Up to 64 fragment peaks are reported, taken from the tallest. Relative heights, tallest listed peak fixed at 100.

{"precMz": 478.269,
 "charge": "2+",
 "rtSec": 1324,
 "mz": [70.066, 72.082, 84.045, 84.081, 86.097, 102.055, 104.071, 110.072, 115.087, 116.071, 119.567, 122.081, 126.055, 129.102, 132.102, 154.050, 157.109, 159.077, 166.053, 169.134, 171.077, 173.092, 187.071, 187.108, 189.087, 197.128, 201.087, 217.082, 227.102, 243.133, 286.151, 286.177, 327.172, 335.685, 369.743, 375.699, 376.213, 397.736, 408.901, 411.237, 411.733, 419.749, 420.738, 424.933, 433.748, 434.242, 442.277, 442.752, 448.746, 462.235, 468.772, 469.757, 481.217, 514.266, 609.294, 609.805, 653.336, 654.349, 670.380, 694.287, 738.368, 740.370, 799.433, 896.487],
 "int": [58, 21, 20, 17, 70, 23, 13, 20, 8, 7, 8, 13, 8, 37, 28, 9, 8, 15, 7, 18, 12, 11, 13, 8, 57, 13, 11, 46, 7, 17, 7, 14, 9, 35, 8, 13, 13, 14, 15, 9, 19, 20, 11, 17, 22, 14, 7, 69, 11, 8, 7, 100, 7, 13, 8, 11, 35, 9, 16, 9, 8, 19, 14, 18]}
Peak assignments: parent-NH3++ 469.757, immonium P 70.066, b5++ 335.685, b5-NH3 653.336, immonium E 102.055, b7++ 433.748, immonium V 72.082, immonium E-H2O 84.045, y6 670.380, y3 286.177, y7 799.433, b4 514.266, b6-NH3++ 375.699, b5-NH3++ 327.172, b2 286.151, y4 442.277
Candidates:
- REVERPVA [99%]
Molecular formula: C40H70N14O13 | Calculated monoisotopic mass: 954.5247 Da | Explained intensity: 34% | Protein match: Mediator of DNA damage checkpoint protein 1 (MDC1, Q14676) | Taxon: Homo sapiens | Neutral mass: 954.523 Da | Order taken from the database: V3-E4, P6-V7

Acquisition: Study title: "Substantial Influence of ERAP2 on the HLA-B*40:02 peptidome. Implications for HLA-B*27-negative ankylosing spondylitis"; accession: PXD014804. Sample origin: Homo sapiens. The spectra come from peptides that were not subjected to protease digestion. Data were collected with HCD fragmentation on Q Exactive.